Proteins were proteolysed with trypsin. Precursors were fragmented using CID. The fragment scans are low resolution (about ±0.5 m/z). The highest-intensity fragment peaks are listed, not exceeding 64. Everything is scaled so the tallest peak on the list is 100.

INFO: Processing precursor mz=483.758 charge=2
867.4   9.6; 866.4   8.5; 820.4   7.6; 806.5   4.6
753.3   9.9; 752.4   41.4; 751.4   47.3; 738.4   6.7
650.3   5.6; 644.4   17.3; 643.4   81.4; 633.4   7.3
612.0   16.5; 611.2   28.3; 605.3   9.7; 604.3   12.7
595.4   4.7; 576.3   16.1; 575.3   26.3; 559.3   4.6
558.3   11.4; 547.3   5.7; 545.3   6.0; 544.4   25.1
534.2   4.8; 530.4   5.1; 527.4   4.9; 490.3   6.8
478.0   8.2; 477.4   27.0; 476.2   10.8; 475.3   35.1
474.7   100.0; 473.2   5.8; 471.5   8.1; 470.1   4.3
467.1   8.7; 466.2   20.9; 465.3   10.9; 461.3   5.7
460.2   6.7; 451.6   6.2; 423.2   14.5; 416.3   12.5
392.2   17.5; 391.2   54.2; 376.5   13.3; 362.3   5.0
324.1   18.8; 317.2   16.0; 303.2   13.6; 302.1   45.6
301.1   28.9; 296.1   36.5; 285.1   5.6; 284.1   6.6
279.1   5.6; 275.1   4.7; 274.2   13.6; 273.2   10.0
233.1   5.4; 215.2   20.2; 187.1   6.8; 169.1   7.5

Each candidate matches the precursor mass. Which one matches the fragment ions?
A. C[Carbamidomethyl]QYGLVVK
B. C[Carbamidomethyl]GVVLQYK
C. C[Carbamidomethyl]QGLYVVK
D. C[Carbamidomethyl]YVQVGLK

D, sequence C[Carbamidomethyl]YVQVGLK.

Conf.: near certain, 99%
Annotation: 296.1 is a2 | 317.2 is y3 | 324.1 is b2 | 416.3 is y4 | 423.2 is b3 | 474.7 is p-18^2 | 527.4 is y5-17 | 534.2 is b4-17 | 544.4 is y5 | 545.3 is y5 isotope | 643.4 is y6 | 644.4 is y6 isotope | 650.3 is b5 | 806.5 is y7 | 820.4 is b7